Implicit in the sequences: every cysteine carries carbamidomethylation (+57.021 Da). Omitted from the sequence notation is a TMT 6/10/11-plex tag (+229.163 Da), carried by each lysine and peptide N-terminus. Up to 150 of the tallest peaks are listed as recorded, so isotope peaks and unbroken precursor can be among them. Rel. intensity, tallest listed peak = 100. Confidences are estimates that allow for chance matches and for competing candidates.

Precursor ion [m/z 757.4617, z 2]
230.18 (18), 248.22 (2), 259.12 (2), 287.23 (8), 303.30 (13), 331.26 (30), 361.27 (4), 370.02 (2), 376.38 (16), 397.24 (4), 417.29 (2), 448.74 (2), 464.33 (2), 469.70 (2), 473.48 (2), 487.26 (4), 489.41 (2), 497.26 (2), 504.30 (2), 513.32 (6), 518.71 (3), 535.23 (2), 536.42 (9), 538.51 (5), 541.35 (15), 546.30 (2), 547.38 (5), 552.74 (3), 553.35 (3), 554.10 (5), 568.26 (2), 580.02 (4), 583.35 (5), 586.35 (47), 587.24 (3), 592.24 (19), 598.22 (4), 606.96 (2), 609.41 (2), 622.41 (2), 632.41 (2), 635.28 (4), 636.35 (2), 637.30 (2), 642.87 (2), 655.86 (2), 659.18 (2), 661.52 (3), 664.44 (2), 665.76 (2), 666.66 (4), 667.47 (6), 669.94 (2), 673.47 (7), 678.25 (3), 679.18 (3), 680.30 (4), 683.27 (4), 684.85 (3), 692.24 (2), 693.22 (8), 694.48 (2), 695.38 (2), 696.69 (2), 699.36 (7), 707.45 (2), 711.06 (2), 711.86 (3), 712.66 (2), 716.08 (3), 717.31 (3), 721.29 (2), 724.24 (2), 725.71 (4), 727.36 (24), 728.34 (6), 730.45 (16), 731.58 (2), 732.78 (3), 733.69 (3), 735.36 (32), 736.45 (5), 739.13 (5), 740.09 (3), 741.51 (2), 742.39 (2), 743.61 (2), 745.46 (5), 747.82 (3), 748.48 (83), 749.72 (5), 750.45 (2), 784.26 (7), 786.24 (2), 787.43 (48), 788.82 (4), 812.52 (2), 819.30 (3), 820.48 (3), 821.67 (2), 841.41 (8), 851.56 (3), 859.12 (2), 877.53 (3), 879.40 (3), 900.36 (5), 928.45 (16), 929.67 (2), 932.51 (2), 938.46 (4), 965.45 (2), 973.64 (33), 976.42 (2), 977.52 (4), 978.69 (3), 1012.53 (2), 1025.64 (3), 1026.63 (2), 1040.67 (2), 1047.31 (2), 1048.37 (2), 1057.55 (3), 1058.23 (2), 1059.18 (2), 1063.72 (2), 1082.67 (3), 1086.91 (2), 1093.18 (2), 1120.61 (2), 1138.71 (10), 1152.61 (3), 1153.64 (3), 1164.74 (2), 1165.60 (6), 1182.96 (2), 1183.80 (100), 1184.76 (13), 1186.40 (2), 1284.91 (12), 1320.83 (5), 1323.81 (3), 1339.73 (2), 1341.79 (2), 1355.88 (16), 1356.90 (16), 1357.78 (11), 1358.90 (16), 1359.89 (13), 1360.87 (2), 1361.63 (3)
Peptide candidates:
1) TPLWGGSPLK (0.99)
Mods: only the fixed ones
Elemental formula: C66[13C]8H118N14[15N]2O17
Monoisotopic mass: 1512.9070 Da
Explained intensity: 53%
Taxon: Paratrimastix pyriformis
Observed mass: 1512.909 Da
Order taken from the database: P2-L3
Peaks accounted for:
1183.80 y9
748.48 parent-H2O 2+
787.43 y6
586.35 y3
973.64 y7
331.26 b1
727.36 b4
592.24 y9 2+
376.38 y1
730.45 y5
928.45 b7
541.35 b3
303.30 a1
1184.76 y9 isotope
1138.71 b9
841.41 b6
673.47 y4
699.36 a4
1165.60 y9-H2O
728.34 b4 isotope
513.32 a3
1025.64 b8
587.24 y3 isotope
1120.61 b9-H2O
1026.63 b8 isotope
731.58 y5 isotope

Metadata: The sample was taken from Paratrimastix pyriformis. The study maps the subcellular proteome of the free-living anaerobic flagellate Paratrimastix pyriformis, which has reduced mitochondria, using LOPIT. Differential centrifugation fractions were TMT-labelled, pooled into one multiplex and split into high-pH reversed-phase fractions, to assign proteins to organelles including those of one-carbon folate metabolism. Sample details: material: cells; tmt channels: differential centrifugation subcellular fractions (LOPIT). enzyme=trypsin. Tandem mass spectra were obtained on Orbitrap Fusion by means of CID fragmentation. Fragments were measured at unit resolution, so match them within 0.5 m/z.